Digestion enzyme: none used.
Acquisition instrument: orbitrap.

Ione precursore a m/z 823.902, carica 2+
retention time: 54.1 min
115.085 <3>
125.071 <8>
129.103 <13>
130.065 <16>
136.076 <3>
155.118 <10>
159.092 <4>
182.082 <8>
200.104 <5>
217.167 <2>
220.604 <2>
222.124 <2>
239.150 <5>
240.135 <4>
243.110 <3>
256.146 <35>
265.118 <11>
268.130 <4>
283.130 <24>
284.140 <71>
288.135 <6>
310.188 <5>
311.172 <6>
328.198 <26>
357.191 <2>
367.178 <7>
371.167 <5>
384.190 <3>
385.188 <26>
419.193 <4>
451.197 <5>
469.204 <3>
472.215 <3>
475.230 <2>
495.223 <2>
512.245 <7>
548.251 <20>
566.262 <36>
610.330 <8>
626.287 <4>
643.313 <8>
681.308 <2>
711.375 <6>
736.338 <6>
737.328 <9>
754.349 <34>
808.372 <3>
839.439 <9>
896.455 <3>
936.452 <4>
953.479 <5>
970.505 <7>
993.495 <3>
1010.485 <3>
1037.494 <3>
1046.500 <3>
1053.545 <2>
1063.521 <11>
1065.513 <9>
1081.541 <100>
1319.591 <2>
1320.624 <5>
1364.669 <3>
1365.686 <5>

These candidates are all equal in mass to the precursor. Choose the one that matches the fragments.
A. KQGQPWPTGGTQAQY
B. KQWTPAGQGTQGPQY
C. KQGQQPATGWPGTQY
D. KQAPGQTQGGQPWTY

Select D (KQAPGQTQGGQPWTY).

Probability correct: 99%
Assignments: 136.076: imm. Y | 159.092: imm. W | 182.082: y1 | 200.104: internal QA | 239.150: b2-H2O | 240.135: b2-NH3 | 243.110: internal QGG | 256.146: internal PW-CO | 265.118: y2-H2O | 283.130: y2 | 284.140: internal PW | 288.135: internal WT | 310.188: b3-H2O | 311.172: b3-NH3 | 328.198: b3 | 367.178: internal PWT-H2O | 371.167: internal QGGQ | 384.190: internal PGQT | 385.188: internal PWT | 451.197: y3-H2O | 469.204: y3 | 512.245: internal PGQTQ | 548.251: y4-H2O | 566.262: y4 | 610.330: b6 | 711.375: b7 | 808.372: y7 | 839.439: b8 | 896.455: b9 | 936.452: b10-NH3 | 953.479: b10 | 1053.545: a11 | 1063.521: b11-H2O | 1081.541: b11 | 1319.591: y12 | 1364.669: b13